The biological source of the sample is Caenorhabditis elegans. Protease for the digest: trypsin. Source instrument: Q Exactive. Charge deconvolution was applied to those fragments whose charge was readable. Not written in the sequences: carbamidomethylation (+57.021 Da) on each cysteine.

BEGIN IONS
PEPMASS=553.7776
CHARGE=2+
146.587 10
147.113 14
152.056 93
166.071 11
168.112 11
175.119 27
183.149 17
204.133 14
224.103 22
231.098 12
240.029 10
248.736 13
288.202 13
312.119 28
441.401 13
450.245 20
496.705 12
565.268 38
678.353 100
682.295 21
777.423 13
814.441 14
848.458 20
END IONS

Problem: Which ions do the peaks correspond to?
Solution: 678.35 -> y5; 565.27 -> y4; 312.12 -> b3-H2O; 175.12 -> y1; 848.46 -> y7; 450.25 -> y3; 777.42 -> y6; 231.10 -> a2

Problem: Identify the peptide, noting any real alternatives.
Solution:
* EEAVLDQFR - 0.99

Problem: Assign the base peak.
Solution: Peak at m/z 678.353, assigned y5: the last 5 residues (LDQFR), charge 1+.

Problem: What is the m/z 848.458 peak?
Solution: Ion y7 is the peak at m/z 848.458: the last 7 residues (AVLDQFR), charge 1+.

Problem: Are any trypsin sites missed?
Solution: No missed cleavages.

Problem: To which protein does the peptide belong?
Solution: NF-kappa-B-activating protein C-terminal domain-containing protein (let-504, Q966L6), residues 486 to 494.